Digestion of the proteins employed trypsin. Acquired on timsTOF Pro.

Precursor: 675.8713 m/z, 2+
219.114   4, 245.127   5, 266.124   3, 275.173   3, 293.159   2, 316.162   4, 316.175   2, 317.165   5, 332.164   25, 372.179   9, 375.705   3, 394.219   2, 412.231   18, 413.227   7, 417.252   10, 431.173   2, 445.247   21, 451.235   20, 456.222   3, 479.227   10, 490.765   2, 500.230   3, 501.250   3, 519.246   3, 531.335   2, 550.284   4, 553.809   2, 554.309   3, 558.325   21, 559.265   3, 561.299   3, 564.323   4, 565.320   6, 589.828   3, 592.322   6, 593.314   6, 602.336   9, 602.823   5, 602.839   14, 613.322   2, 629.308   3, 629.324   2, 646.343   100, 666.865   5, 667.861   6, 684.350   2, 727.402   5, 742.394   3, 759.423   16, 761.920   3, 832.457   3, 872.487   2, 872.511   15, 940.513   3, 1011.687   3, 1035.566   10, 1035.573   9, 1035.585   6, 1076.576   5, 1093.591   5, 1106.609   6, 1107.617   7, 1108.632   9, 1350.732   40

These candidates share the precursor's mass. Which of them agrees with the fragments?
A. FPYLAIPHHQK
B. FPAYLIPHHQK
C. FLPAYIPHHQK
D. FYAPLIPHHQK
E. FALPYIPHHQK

B: FPAYLIPHHQK.

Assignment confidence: 99%
Fragment annotation:
- b2, 245.127
- int(HQ), 266.124
- y2, 275.173
- b3, 316.162
- int(PAY), 332.164
- int(PHH), 372.179
- y3-H2O, 394.219
- y3, 412.231
- int(PAYL), 445.247
- a4, 451.235
- b4, 479.227
- y9^2, 553.809
- y9^2+i, 554.309
- int(PAYLI), 558.325
- a5, 564.323
- b5, 592.322
- y10^2, 602.336
- b10^2, 602.823
- y10^2+i, 602.839
- y5-NH3, 629.308
- y5, 646.343
- parent-H2O^2, 666.865
- y6-NH3, 742.394
- y6, 759.423
- y7, 872.511
- y8, 1035.573
- b9, 1076.576
- y9, 1106.609
- y9+i, 1107.617
- parent, 1350.732